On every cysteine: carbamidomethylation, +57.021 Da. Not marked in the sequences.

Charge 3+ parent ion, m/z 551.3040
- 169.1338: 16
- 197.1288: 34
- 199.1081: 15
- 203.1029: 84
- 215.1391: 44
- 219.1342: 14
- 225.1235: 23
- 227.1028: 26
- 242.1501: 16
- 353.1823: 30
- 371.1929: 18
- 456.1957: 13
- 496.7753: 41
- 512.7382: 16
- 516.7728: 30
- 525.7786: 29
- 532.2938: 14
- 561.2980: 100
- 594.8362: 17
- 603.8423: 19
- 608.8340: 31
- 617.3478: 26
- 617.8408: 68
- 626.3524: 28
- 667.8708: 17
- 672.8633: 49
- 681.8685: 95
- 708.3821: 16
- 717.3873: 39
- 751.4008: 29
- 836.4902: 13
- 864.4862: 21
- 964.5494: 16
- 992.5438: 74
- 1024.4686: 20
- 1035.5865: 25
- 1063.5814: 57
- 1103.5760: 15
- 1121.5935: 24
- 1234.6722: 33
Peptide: EIQPFHRAAAIQAIS
Confidence: probable, 90%
Could also be: none in contention
Modified residues: none
Elemental formula: C74H118N22O21
Theoretical neutral mass: 1650.8842 Da
Explained intensity: 52%
Bonds covered: 6 of 14
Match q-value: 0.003
Order taken from the database: E1-Q3, P4-A9, I14-S15
Peaks accounted for:
- 169.1338: 16 (unassigned)
- 197.1288: 34 (unassigned)
- 199.1081: 15 (unassigned)
- 203.1029: 84 (unassigned)
- 215.1391: 44 (a2)
- 219.1342: 14 (y2)
- 225.1235: 23 (b2-H2O)
- 227.1028: 26 (unassigned)
- 242.1501: 16 (int(IQ))
- 353.1823: 30 (b3-H2O)
- 371.1929: 18 (b3)
- 456.1957: 13 (unassigned)
- 496.7753: 41 (unassigned)
- 512.7382: 16 (unassigned)
- 516.7728: 30 (b9-H2O^2)
- 525.7786: 29 (b9^2)
- 532.2938: 14 (unassigned)
- 561.2980: 100 (b10^2)
- 594.8362: 17 (unassigned)
- 603.8423: 19 (unassigned)
- 608.8340: 31 (b11-H2O^2)
- 617.3478: 26 (unassigned)
- 617.8408: 68 (b11^2)
- 626.3524: 28 (unassigned)
- 667.8708: 17 (unassigned)
- 672.8633: 49 (b12-H2O^2)
- 681.8685: 95 (b12^2)
- 708.3821: 16 (b13-H2O^2)
- 717.3873: 39 (b13^2)
- 751.4008: 29 (unassigned)
- 836.4902: 13 (unassigned)
- 864.4862: 21 (unassigned)
- 964.5494: 16 (unassigned)
- 992.5438: 74 (unassigned)
- 1024.4686: 20 (unassigned)
- 1035.5865: 25 (unassigned)
- 1063.5814: 57 (unassigned)
- 1103.5760: 15 (b10-H2O)
- 1121.5935: 24 (b10)
- 1234.6722: 33 (b11)

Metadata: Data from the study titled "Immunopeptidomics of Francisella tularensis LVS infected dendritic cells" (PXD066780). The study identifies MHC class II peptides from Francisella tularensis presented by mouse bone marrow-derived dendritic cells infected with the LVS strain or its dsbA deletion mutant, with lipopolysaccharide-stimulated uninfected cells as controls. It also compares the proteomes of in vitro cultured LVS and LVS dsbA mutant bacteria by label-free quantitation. A protease was not used on the sample before the peptides were measured. Acquired on Q Exactive.